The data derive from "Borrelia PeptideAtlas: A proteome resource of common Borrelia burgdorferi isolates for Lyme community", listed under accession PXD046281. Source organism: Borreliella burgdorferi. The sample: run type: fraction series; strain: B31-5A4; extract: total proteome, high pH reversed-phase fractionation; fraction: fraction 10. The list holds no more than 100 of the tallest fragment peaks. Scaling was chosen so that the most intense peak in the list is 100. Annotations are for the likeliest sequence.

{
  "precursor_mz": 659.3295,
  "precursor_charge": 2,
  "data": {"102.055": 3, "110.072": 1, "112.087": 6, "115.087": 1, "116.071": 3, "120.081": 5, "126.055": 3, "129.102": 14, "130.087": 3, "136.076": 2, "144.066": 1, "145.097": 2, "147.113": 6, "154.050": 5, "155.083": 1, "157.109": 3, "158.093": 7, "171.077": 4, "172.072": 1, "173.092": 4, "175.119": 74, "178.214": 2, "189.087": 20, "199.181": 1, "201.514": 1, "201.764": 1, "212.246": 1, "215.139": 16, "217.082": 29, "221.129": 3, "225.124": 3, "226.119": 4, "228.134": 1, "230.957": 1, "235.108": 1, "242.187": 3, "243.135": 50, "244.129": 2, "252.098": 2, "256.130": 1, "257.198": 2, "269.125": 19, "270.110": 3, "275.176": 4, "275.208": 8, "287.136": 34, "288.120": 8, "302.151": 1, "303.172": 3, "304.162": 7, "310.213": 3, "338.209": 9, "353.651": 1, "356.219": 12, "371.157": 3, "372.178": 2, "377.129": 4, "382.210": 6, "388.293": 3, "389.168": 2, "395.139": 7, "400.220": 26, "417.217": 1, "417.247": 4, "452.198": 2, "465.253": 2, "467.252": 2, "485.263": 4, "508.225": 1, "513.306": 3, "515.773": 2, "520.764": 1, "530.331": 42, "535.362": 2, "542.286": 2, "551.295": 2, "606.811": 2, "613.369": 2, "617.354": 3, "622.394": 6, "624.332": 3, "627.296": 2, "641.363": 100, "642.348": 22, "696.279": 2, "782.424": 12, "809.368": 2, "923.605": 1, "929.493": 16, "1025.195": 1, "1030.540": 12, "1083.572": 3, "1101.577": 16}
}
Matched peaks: 102.055 -> E immonium | 120.081 -> F immonium | 129.102 -> y1-H2O | 130.087 -> y1-NH3 | 147.113 -> y1 | 189.087 -> a2 | 217.082 -> b2 | 257.198 -> y2-H2O | 270.110 -> b3-H2O | 275.208 -> y2 | 288.120 -> b3 | 371.157 -> b4-H2O | 377.129 -> internal-FC[Carbamidomethyl]S-H2O | 388.293 -> y3 | 389.168 -> b4 | 395.139 -> internal-FC[Carbamidomethyl]S | 465.253 -> y7++ | 508.225 -> internal-C[Carbamidomethyl]SFL | 515.773 -> y8++ | 535.362 -> y4 | 542.286 -> y9-H2O++ | 551.295 -> y9++ | 606.811 -> y10-H2O++ | 622.394 -> y5 | 782.424 -> y6 | 929.493 -> y7 | 1030.540 -> y8 | 1083.572 -> y9-H2O | 1101.577 -> y9
Candidates: {"SEATFC[Carbamidomethyl]SFLKK": "firm, 99%"}
Observed mass: 1316.644 Da